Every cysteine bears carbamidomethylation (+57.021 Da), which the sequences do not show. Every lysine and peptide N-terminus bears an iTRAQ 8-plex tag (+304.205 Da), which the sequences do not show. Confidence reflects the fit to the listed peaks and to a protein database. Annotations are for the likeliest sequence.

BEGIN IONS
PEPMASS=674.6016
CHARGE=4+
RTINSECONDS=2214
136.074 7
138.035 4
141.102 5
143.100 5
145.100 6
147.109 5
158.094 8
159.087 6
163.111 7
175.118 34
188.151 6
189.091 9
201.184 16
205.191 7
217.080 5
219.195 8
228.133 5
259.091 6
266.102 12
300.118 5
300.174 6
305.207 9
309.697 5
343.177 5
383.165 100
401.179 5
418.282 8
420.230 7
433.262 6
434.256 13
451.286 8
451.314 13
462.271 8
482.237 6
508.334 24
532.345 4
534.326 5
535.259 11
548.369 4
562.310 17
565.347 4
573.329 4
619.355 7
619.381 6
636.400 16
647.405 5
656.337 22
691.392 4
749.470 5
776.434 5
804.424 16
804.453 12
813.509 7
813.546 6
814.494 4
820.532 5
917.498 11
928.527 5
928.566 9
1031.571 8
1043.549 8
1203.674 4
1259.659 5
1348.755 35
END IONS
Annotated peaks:
y1: 451.314
y2: 508.334
y3: 636.400
y4: 749.470
y5: 820.532
y12++: 776.434
b1: 434.256
b2: 562.310
b4: 804.453
b5: 917.498
b6: 1031.571
b8: 1259.659
y3-NH3: 619.381
a2: 534.326
a3: 647.405
cleaved tag: 305.207
Proposed peptide: EQLELNLDGLTTDEAIQGK (99%)
Mods: only the fixed ones; Mass error: -28.3 ppm; Matched intensity: 25%; Bonds covered: 12 of 18; Measured neutral mass: 2694.377 Da; Stretches of unproven order: L3-E4, G9-E14

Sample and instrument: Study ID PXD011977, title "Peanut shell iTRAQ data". Sample origin: Arachis hypogaea. Proteolytic enzyme: trypsin. MS/MS acquired on TripleTOF 5600.